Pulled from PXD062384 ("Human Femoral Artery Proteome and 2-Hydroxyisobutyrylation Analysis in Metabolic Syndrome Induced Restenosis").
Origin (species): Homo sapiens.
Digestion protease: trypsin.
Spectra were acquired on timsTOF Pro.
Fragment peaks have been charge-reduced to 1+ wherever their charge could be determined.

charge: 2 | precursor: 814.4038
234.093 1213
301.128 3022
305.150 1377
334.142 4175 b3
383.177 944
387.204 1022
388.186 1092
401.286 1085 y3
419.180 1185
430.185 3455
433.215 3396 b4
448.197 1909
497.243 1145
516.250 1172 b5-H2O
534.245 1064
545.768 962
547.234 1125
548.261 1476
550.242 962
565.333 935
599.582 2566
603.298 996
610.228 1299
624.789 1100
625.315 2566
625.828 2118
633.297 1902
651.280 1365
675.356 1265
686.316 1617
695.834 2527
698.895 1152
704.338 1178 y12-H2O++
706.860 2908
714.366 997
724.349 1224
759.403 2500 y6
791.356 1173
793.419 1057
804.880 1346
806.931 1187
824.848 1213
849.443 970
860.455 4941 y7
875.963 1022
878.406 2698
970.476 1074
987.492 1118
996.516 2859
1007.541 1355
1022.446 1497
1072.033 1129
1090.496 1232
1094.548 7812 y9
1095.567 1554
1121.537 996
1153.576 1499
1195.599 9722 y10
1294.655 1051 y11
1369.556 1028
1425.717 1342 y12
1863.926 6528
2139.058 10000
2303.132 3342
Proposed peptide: TTMVTSFTNEDLLR
P(correct): 99%
Also possible: nothing close
Calculated mass: 1626.7923 Da
Matched intensity: 29%
Bond coverage: 7 of 13
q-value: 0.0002
Source protein: Chondroitin sulfate proteoglycan 4 (CSPG4, Q6UVK1)
Protein's organism: Homo sapiens
Precursor neutral mass: 1626.793 Da
Order not shown by the fragments: S6-F7, N9-D11, L12-R14